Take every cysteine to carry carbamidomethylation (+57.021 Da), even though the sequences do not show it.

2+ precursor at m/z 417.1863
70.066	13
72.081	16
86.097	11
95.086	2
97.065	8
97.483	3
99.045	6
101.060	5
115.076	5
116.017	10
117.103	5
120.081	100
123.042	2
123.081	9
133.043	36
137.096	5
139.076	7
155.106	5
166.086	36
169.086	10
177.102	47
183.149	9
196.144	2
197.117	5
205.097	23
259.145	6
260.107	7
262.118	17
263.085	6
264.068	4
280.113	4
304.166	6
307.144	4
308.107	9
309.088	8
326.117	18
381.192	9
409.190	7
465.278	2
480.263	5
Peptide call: GFGFVCF
Assignment confidence: 0.95
Formula: C41H52N8O9S; Mass error: +0.3 ppm; Order taken from the database: G1-F2
Peak annotations:
m/z 166.086: y1
m/z 326.117: y2
m/z 205.097: b2
m/z 262.118: b3
m/z 409.190: b4
m/z 308.107: y2-H2O
m/z 177.102: a2
m/z 381.192: a4
m/z 260.107: internal VC
m/z 304.166: internal GFV
m/z 72.081: imm(V)
m/z 120.081: imm(F)
m/z 133.043: imm(C(cam))

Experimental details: The analysed material came from Mus musculus. The proteins underwent trypsin digestion. The peptides were measured on Q Exactive Plus.